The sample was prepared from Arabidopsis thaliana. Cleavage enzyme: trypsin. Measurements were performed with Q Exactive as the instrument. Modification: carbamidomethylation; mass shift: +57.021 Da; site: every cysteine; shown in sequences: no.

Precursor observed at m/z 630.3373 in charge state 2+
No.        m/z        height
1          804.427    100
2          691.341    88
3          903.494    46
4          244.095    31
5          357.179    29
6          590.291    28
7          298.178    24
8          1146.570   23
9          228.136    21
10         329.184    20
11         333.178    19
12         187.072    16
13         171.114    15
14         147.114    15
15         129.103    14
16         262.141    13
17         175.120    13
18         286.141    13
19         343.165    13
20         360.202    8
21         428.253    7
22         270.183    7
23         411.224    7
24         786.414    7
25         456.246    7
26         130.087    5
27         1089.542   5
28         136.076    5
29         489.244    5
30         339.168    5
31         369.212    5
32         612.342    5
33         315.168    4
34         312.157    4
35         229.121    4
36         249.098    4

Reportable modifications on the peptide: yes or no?
No, none to report.

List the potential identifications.
  LGGEVLTTENAR (prob. 99%)

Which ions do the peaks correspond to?
804.43: y7; 691.34: y6; 903.49: y8; 244.10: int. EN; 357.18: b4; 590.29: y5; 1146.57: y11; 228.14: b3; 329.18: a4; 187.07: int. GE; 171.11: b2; 175.12: y1; 286.14: int. GEV; 343.17: int. GGEV; 360.20: y3; 428.25: a5; 786.41: y7-18; 456.25: b5; 489.24: y4; 339.17: b4-18; 229.12: int. EV

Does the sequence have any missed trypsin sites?
None were missed.

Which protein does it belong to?
Aspartate carbamoyltransferase, chloroplastic (PYRB, P49077), residues 148 to 159 (not unique: other genes encoding it, 2).

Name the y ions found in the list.
y1, y3, y4, y5, y6, y7, y8 and y11.

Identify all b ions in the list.
b2, b3, b4 and b5.